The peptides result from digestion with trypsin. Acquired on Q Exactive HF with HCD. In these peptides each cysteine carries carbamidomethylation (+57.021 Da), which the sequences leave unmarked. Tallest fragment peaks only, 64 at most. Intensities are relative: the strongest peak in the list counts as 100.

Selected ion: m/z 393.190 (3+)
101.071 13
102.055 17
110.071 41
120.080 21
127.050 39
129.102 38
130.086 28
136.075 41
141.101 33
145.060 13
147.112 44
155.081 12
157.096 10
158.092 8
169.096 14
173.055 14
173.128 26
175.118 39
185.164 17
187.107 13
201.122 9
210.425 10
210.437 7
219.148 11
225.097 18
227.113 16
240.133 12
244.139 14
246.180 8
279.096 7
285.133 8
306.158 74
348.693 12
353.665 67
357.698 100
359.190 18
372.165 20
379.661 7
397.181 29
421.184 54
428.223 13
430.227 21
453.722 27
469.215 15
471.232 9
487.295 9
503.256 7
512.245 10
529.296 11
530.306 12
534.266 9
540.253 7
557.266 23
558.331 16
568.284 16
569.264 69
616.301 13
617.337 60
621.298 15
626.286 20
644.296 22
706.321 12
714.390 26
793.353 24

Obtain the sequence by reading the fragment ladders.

The precursor sits at m/z 393.190 with charge 3+, so the neutral mass is 1176.548 Da.

The y series goes from the C-terminus, and its starting value is water plus a proton (19.018):
y1 175.118: +156.100 = R
y2 306.158: +131.040 = M
y3 421.184: +115.026 = D
y4 534.266: +113.082 = L/I
y5 621.298: +87.032 = S
Mass difference, last y ion to MH+: 556.26 = a gap (residues unknown)

b ions in order from the N-terminus, measured from a proton (1.007):
b2 244.139: +243.132 = possibly D + K, or R + S (order not shown)
b4 428.223: +184.084 = possibly P + S (order not shown)
b5 557.266: +129.043 = E
b6 644.296: +87.030 = S

So far the sequence reads <243.132><184.084>ESLDMR, with masses in place of the unread parts. L is written for L/I.

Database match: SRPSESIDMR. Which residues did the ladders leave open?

243.132: SR, 243.133 by calculation
184.084: PS, 184.085 by calculation
Peptide mass: 1176.556 Da (calculated).

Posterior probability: 99%
What each peak is:
ion	m/z
y1 +R	175.118
y2 +M	306.158
y3 +D	421.184
y4 +I	534.266
y5 +S	621.298
b2 +SR	244.139
b4 +PS	428.223
b5 +E	557.266
b6 +S	644.296
y1-17	158.092
b2-17	227.113
b6-18	626.286
a6	616.301
imm E	102.055